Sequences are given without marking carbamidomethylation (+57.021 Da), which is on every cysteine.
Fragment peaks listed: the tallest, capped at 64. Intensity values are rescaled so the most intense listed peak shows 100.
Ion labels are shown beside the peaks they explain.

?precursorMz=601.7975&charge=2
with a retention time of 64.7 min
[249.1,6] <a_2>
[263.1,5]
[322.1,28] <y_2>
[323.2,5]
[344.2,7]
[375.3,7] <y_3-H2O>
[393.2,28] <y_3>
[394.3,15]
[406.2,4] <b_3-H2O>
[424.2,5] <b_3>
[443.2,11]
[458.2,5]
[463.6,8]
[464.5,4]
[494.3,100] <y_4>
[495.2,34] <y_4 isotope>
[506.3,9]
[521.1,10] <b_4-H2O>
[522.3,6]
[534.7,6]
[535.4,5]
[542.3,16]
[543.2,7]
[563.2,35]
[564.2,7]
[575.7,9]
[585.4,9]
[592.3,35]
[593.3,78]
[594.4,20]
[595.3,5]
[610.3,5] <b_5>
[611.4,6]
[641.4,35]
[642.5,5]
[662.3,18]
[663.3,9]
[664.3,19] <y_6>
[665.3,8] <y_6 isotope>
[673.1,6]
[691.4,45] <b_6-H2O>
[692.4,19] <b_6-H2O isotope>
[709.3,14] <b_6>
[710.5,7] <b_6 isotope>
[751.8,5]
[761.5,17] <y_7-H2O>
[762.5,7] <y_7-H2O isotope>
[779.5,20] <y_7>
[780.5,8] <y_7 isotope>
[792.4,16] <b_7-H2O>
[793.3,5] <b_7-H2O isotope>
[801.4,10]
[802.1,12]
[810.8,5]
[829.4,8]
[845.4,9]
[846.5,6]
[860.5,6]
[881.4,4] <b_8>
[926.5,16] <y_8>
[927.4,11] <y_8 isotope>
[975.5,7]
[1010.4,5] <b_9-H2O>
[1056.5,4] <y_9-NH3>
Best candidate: EFFDAVTAFR (confidence 99%)
Mods: none | Formula: C57H79N13O16 | Calculated mass: 1201.5768 Da | Precursor mass error: +3.1 ppm | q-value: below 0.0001 | Measured neutral mass: 1201.580 Da | Order taken from the database: E1-F2, F9-R10

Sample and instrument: Sample source (organism): Cutibacterium granulosum DSM 20700. Protein digestion was performed with trypsin. Setup: Orbitrap Fusion Lumos, CID. Fragment tolerance: 0.5 m/z.